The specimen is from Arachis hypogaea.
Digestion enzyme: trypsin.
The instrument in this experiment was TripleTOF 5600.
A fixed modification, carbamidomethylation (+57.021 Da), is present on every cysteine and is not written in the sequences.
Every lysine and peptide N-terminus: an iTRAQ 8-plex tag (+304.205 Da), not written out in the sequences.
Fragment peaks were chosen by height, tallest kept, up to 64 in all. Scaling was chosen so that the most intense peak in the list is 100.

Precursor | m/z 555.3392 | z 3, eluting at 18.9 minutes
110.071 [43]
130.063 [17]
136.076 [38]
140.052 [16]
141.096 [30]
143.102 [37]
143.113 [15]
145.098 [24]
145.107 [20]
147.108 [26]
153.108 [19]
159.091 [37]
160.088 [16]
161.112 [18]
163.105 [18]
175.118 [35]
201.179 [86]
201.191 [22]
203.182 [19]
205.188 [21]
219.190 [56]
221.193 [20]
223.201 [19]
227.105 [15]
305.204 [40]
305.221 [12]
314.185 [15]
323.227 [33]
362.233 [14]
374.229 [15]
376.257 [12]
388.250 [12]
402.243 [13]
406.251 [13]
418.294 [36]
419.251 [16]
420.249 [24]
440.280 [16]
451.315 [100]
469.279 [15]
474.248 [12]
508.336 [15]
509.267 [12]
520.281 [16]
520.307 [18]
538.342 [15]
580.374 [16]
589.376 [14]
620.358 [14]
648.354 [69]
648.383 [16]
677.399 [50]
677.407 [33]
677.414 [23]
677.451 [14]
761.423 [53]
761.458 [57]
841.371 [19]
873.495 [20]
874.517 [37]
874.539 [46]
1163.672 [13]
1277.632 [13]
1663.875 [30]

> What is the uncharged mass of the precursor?
1662.996 Da, found by subtracting 1.00728 from the m/z and multiplying the difference by 3.

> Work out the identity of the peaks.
[(451.32, "y1"), (677.41, "y3"), (520.31, "b2"), (648.35, "b4"), (761.46, "b5"), (874.54, "b6")]

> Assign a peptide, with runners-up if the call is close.
TNAGILLPEK, 99%

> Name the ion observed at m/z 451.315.
The peak at m/z 451.315 comes from y1, that is, the last residue (K), charge 1+.

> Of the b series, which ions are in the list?
b2, b4, b5 and b6.